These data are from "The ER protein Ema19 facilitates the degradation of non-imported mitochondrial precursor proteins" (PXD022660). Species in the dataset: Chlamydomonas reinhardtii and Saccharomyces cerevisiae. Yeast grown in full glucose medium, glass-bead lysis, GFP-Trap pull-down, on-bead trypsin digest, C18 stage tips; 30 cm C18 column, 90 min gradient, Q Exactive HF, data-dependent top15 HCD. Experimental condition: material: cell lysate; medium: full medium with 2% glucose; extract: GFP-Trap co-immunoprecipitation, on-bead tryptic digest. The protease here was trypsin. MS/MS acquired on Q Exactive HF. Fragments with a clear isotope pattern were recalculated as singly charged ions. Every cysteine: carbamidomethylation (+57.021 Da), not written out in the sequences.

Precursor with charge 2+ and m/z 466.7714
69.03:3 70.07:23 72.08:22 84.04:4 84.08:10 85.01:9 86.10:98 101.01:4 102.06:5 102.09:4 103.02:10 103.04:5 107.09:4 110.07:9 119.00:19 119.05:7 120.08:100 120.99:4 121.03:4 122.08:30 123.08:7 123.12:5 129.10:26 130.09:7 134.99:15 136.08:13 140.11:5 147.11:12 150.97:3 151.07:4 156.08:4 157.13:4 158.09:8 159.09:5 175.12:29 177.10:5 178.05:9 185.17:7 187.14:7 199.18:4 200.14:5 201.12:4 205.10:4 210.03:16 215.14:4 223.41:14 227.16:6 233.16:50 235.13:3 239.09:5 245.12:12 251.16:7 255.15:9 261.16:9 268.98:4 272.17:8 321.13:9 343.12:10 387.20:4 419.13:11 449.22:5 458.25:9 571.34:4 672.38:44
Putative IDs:
* FITIWPR - confident
PTMs: none
Theoretical neutral mass: 931.5280 Da
Intensity explained: 50%
Bonds covered: 5 of 6
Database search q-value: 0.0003
From protein: Nucleus-vacuole junction protein 2 (NVJ2, Q06833)
Location: 163-169
Taxon: Saccharomyces cerevisiae
Assigned peaks:
ion	m/z
imm(F)	120.08
imm(L/I)	86.10
a2	233.16
y5	672.38
y1	175.12
imm(P)	70.07
b2	261.16
y3	458.25
y2-NH3	255.15
y2	272.17
y1-NH3	158.09
internal IT-CO	187.14
imm(W)	159.09
internal IT	215.14
y4	571.34